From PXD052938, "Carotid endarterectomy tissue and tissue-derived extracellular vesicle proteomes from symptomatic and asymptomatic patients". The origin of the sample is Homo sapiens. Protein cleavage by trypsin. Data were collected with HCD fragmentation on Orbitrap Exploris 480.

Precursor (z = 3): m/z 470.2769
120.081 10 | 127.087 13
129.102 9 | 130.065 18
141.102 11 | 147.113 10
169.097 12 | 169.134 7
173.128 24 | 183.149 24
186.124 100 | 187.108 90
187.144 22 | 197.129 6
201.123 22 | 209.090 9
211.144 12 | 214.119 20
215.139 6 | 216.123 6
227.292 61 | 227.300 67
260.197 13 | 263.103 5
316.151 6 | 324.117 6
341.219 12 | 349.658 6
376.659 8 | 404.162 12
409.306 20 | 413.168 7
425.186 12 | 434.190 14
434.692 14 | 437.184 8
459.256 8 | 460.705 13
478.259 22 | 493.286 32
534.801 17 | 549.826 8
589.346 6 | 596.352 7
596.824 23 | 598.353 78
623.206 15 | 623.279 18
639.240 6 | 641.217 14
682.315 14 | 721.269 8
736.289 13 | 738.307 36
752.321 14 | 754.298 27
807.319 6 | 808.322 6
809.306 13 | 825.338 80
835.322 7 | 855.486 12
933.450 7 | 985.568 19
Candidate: NVPLPVIAELPPK and a sodium ion in place of a proton (+21.982 Da), position not fixed by the fragments - 30%
Measured neutral mass: 1407.809 Da
Fragment assignments: a2 at 186.124 | y11^2+ at 598.353 | y9^2+ at 493.286 | b2 at 214.119 | y9 at 985.568 | y3 at 341.219 | y1 at 147.113 | y1-H2O at 129.102 | y10^2+ at 549.826 | y11-H2O^2+ at 589.346